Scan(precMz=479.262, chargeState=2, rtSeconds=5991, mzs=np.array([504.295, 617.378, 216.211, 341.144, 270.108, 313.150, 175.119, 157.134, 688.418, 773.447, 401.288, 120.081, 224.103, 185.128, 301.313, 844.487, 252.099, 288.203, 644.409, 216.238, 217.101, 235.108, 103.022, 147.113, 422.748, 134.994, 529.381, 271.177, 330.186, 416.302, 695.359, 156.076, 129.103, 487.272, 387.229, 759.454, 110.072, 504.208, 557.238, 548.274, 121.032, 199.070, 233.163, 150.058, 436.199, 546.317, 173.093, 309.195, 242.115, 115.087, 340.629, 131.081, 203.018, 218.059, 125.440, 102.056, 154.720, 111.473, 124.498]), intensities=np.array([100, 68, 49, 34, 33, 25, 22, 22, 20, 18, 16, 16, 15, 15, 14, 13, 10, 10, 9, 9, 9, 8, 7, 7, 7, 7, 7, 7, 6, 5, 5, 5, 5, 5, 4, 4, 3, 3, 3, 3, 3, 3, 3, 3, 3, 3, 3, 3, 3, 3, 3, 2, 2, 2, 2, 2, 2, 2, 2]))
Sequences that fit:
#1 [-17.0265]-QSAALCLLR: high
Modifications: cyclisation to pyroglutamate on the N-terminus
Molecular formula: C41H72N12O12S
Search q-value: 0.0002
Measured neutral mass: 956.509 Da
Marked peaks: 504.295: y4, 617.378: y5, 341.144: b4, 270.108: b3, 313.150: a4, 175.119: y1, 157.134: internal AL-CO, 688.418: y6, 401.288: y3, 185.128: internal AL, 252.099: b3-H2O, 288.203: y2, 217.101: internal LC, 271.177: y2-NH3, 330.186: internal LCL, 487.272: y4-NH3, 759.454: y7, 557.238: b6, 199.070: b2, 309.195: y5++, 242.115: a3

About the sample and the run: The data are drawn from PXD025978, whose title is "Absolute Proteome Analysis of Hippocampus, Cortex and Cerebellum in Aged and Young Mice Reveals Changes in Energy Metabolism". The sample derives from Mus musculus. Recorded for this sample: strain: C57BL/10J; extract: SDS lysate, MED FASP LysC and trypsin digest. The digesting enzyme was trypsin. Run on Q Exactive HF, fragmented with HCD.